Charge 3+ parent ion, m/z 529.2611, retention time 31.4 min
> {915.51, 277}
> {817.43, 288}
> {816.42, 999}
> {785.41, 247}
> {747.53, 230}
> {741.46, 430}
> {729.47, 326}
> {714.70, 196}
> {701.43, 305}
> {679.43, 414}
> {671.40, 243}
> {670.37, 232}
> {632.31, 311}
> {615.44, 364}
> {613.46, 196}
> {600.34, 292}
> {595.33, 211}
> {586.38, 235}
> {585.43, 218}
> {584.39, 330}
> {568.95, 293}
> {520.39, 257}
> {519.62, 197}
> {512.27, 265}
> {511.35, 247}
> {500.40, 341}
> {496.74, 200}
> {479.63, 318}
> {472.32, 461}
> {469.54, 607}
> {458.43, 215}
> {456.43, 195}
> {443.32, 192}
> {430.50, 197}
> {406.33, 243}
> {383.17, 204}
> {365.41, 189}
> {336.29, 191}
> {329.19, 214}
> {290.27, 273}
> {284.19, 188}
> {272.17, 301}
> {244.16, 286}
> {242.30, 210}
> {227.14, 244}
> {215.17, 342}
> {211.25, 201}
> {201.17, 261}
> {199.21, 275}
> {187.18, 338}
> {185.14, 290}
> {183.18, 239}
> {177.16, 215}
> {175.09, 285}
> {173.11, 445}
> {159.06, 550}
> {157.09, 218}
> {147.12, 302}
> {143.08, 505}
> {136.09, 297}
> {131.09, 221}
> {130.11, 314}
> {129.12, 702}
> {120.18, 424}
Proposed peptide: SALAQEAVDDNPEVK (confident)
Mods: none
Elemental formula: C66H108N18O27
Monoisotopic mass: 1584.7631 Da
Explained intensity: 32%
Source protein: aldehyde dehydrogenase (NAD(+)) (A0A913Y8K8)
Labelled peaks: 129.12 y1-18; 147.12 y1; 159.06 b2; 244.16 a3; 272.17 b3; 336.29 b7^2; 443.32 b9^2 or a5; 458.43 y8^2; 472.32 y4; 586.38 y5; 600.34 b6; 613.46 y11-18^2; 671.40 b7; 701.43 y6; 714.70 y13^2; 816.42 y7; 817.43 y7+i; 915.51 y8

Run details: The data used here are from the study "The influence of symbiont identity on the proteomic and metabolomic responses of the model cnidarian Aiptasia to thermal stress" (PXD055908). organism=Exaiptasia diaphana. Recorded for this sample: material: host tissue fraction (symbionts removed). Proteins were proteolysed with trypsin. Data were collected with HCD fragmentation on Orbitrap Fusion Lumos. The fragment scans are low resolution (about ±0.5 m/z).